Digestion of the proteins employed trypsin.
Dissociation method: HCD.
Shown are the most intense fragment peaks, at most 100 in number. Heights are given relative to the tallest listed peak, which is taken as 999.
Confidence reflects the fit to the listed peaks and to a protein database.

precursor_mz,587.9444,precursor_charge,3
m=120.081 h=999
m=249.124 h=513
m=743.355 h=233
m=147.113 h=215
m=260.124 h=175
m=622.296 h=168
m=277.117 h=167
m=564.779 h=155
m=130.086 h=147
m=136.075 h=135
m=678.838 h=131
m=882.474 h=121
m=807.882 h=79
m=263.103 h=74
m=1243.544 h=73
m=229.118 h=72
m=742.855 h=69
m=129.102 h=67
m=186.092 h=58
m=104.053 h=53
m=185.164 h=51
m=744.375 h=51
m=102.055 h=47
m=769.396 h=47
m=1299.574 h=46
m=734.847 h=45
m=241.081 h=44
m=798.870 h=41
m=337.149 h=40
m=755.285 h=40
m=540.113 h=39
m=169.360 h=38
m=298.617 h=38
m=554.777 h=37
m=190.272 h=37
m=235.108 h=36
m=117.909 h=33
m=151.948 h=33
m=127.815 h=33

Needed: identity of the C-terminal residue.
Lysine, symbol K.

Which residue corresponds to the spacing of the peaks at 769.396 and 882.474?
The two peaks differ by 113.078; this matches leucine or isoleucine (L/I), residue mass 113.084.

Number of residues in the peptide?
The peptide has 14 residues.

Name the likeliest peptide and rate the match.
FEELN[+0.9840]MDLFRSTMK - 99%

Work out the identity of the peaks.
102.055  immonium E
104.053  immonium M
120.081  immonium F
129.102  y_1-H2O
130.086  y_1-NH3
147.113  y_1
229.118  internal-LN[+0.9840]
249.124  a_2
277.117  b_2
564.779  y_9(2+)
622.296  y_10(2+)
678.838  y_11(2+)
734.847  y_12-NH3(2+)
743.355  y_12(2+)
769.396  y_6
798.870  y_13-H2O(2+)
807.882  y_13(2+)
882.474  y_7

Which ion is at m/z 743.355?
Ion y_12(2+) is the peak at m/z 743.355: the last 12 residues (ELNMDLFRSTMK), charge 2+.

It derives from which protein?
Endoplasmic reticulum chaperone BiP (HSPA5, P11021), residues 327 to 340.

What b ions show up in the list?
b2.

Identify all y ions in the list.
y1, y6, y7, y9, y10, y11, y12 and y13.